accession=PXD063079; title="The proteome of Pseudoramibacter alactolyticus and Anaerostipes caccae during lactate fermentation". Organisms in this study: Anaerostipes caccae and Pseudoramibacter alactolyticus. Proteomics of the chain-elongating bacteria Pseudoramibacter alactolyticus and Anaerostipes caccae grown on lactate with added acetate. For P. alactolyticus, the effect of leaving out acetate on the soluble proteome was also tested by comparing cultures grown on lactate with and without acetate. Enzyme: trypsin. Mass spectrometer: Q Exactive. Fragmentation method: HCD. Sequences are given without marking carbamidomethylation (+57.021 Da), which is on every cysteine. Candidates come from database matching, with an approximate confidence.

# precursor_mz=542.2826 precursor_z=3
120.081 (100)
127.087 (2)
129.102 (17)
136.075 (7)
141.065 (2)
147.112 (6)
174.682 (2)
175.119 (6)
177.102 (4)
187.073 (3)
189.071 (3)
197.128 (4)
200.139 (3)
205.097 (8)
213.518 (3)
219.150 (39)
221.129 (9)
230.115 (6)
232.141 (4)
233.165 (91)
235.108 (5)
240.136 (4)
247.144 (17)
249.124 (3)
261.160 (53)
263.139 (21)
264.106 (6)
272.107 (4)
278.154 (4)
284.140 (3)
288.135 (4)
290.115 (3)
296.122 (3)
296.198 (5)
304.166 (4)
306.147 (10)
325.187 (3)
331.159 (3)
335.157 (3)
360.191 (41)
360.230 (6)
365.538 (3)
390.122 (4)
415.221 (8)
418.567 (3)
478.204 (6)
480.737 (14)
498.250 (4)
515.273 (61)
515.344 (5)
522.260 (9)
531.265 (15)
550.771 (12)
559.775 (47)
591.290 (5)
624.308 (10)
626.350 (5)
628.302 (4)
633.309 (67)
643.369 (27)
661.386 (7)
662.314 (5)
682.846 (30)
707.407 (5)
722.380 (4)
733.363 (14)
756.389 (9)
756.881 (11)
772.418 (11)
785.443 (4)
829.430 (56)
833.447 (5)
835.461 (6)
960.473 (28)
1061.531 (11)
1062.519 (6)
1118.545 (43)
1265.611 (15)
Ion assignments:
ion	m/z
Imm-F	120.081
y1	175.119
FG-CO internal	177.102
GE internal	187.073
MG internal	189.071
FG internal	205.097
FV-CO internal	219.150
y2	232.141
a2	233.165
FV internal	247.144
b2	261.160
GTM-H2O internal	272.107
PW internal	284.140
FGT-H2O internal	288.135
GTM internal	290.115
VFG internal	304.166
FGT internal	306.147
b3	360.230
y7(2+)	415.221
y8(2+)	480.737
y4-NH3	498.250
y4	515.273
y9-H2O(2+)	522.260
y9(2+)	531.265
y10-H2O(2+)	550.771
y10(2+)	559.775
y11-H2O(2+)	624.308
y11(2+)	633.309
y5	643.369
y12(2+)	682.846
y6	772.418
y7	829.430
y8	960.473
y9	1061.531
y10	1118.545
y11	1265.611
Top hit: LFVFGTMGEKPWGR
Estimated confidence: high
Alternative assignments: none close
PTMs: none
Molecular formula: C77H113N19O18S
Error: +1.7 ppm
Explained intensity: 75%
Protein: Aminotransferase (ANACAC_01902, B0MEA7)
Protein's organism: Anaerostipes caccae
Measured neutral mass: 1623.826 Da
Order taken from the database: L1-F2, P11-W12